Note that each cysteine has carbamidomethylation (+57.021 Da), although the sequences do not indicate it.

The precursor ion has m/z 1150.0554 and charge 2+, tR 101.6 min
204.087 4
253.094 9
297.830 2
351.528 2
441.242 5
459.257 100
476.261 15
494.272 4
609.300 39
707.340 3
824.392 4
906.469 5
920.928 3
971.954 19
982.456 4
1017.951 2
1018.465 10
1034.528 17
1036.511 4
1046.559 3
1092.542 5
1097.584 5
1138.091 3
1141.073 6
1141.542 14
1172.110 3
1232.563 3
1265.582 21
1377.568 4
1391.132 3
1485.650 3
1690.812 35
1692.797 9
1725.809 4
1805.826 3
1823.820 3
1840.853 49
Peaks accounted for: 459.257 (y5), 982.456 (y10), 1265.582 (y12 +PW), 1690.812 (y16), 1805.826 (y17 +D), 971.954 (y18(2+) +H), 1092.542 (y20(2+) +IK), 494.272 (b4), 609.300 (b5 +D), 906.469 (b8 +PSL), 1034.528 (b9 +Q), 1840.853 (b16), 920.928 (b16(2+)), 441.242 (y5-H2O), 476.261 (b4-H2O), 1823.820 (b16-NH3), 1141.542 (parent-NH3(2+)), 253.094 (int HD)
First choice: DIKHDPSLQPWSASYDPGSAK - almost certain, 99%
Elemental formula: C102H151N27O34
Calculated monoisotopic mass: 2298.0917 Da
Bonds covered: 8 of 20
From protein: Carbonic anhydrase 3 (Ca3, P16015)
Protein positions: 37-57
Measured neutral mass: 2298.096 Da

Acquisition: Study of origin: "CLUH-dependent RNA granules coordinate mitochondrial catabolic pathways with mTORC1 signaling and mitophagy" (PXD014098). Organism of origin: Mus musculus. Recorded for this sample: material: primary hepatocytes; genotype: liver-specific Cluh knockout. Peptides were produced with trypsin as the protease. Which instrument and fragmentation? Q Exactive and HCD.